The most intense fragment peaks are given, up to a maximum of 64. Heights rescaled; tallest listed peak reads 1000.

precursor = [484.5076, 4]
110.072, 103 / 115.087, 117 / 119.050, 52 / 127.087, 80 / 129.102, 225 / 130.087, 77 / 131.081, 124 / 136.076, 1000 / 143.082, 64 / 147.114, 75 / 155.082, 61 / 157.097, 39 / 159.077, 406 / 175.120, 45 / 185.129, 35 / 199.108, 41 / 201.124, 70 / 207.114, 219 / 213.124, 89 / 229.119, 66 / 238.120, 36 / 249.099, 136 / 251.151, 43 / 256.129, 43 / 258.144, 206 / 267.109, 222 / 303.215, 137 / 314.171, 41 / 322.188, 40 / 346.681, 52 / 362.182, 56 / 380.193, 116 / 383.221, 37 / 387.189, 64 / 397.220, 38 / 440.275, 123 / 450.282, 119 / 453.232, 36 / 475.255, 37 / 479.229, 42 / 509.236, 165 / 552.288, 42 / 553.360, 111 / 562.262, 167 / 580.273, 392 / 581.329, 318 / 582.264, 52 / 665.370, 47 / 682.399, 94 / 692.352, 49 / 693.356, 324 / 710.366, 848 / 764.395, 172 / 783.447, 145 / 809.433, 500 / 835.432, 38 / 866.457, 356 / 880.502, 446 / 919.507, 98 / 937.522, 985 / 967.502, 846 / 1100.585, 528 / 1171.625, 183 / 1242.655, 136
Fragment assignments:
* 147.114 = y1 +K
* 303.215 = y2 +R
* 440.275 = y3 +H
* 553.360 = y4 +L
* 682.399 = y5 +E
* 783.447 = y6 +T
* 880.502 = y7 +P
* 937.522 = y8 +G
* 1100.585 = y9 +Y
* 1171.625 = y10 +A
* 1242.655 = y11 +A
* 267.109 = b2 +EH
* 380.193 = b3 +L
* 509.236 = b4 +E
* 580.273 = b5 +A
* 693.356 = b6 +L
* 764.395 = b7 +A
* 835.432 = b8 +A
* 129.102 = y1-H2O
* 130.087 = y1-NH3
* 665.370 = y5-NH3
* 383.221 = y6-H2O^2
* 919.507 = y8-H2O
* 249.099 = b2-H2O
* 362.182 = b3-H2O
* 562.262 = b5-H2O
* 115.087 = internal-AA-CO
* 127.087 = internal-GP-CO
* 143.082 = internal-AA
* 155.082 = internal-GP
* 185.129 = internal-AL
* 199.108 = internal-PT
* 238.120 = internal-GPT-H2O
* 251.151 = internal-HL
* 256.129 = internal-GPT
* 314.171 = internal-LEA
* 110.072 = H immonium
* 136.076 = Y immonium
Putative IDs:
1. EHLEALAAYGPTELHRK	0.99
Error: +0.1 ppm
Matched intensity: 59%
Bond coverage: 15 of 16
Protein: Ribonuclease HII (rnhB, O31744)
Location: 230-246
Taxon: Bacillus subtilis
Measured neutral mass: 1934.001 Da
Residues the ladder does not order: E1-H2

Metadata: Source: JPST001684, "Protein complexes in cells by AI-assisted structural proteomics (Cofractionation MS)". organism=Bacillus subtilis subsp. subtilis str. 168. Sample details: strain: 168. Digestion: trypsin. MS/MS acquired on Q Exactive.